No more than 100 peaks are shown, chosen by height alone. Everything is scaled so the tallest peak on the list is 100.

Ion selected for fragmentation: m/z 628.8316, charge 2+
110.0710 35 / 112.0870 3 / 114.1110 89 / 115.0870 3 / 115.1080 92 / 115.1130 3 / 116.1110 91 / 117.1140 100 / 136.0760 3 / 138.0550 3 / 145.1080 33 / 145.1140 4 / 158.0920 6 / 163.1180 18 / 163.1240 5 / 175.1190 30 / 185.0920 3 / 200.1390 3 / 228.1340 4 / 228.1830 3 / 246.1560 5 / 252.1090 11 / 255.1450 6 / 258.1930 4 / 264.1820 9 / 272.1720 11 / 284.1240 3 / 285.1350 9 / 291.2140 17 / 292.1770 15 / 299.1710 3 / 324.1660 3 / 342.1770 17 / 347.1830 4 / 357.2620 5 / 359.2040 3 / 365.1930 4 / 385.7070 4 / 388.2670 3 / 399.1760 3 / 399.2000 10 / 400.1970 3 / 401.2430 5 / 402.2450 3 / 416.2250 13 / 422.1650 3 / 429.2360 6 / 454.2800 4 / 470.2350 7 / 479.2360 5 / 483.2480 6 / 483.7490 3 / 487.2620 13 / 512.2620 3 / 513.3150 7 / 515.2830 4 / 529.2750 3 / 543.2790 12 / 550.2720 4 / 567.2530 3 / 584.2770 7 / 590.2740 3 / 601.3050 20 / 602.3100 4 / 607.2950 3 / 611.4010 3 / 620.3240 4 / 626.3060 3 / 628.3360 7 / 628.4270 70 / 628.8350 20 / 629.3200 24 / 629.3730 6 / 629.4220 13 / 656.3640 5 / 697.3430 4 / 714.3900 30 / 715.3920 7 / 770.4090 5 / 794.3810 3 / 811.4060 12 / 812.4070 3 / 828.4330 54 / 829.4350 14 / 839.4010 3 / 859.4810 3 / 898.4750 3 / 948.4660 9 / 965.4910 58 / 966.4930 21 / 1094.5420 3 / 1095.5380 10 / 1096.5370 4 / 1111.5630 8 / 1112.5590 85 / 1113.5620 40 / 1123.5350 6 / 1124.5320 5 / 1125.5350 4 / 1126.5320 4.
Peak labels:
175.12 y1 +R
359.20 y3 +PS
416.23 y4 +G
487.26 y5 +A
601.31 y6 +N
714.39 y7 +L
828.43 y8 +N
965.49 y9 +H
483.25 y9^2
292.18 b1 +(itraq4)-F
429.24 b2 +H
543.28 b3 +N
656.36 b4 +L
770.41 b5 +N
385.71 b5^2
158.09 y1-NH3
342.18 y3-NH3
399.20 y4-NH3
470.24 y5-NH3
584.28 y6-NH3
811.41 y8-NH3
948.47 y9-NH3
264.18 a1
401.24 a2
515.28 a3
620.32 precursor-NH3^2
628.84 precursor^2
185.09 internal PS
200.14 internal NL-CO
228.13 internal NL
252.11 internal HN
299.17 internal LNA
365.19 internal HNL
479.24 internal HNLN
110.07 imm H
112.09 imm R-NH3
145.11 tag ion
114.11 tag reporter
115.11 tag reporter
115.11 tag reporter
116.11 tag reporter
117.11 tag reporter
402.25 a2+i
483.75 y9^2+i
602.31 y6+i
715.39 y7+i
812.41 y8-NH3+i
829.44 y8+i
966.49 y9+i
What it could be:
* (itraq4)-FHNLNAGPSR - very strong
Mods: an iTRAQ 4-plex tag on the N-terminus
Formula: C52[13C]3H85N18[15N]O15
Calculated monoisotopic mass: 1255.6544 Da
Error: -4.5 ppm
Explained intensity: 67%
Backbone bonds with an ion: 8 of 9
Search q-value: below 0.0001
Protein match: Glycerol-3-phosphate dehydrogenase, mitochondrial (Gpd2, Q64521)
Measured neutral mass: 1255.649 Da
Residues whose order the peaks leave open: P8-S9

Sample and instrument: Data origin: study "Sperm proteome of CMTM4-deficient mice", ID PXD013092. Source organism: Mus musculus. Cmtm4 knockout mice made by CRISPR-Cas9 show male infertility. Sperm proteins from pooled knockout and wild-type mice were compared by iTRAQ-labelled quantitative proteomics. Proteolysis was carried out with trypsin. Measured on Q Exactive.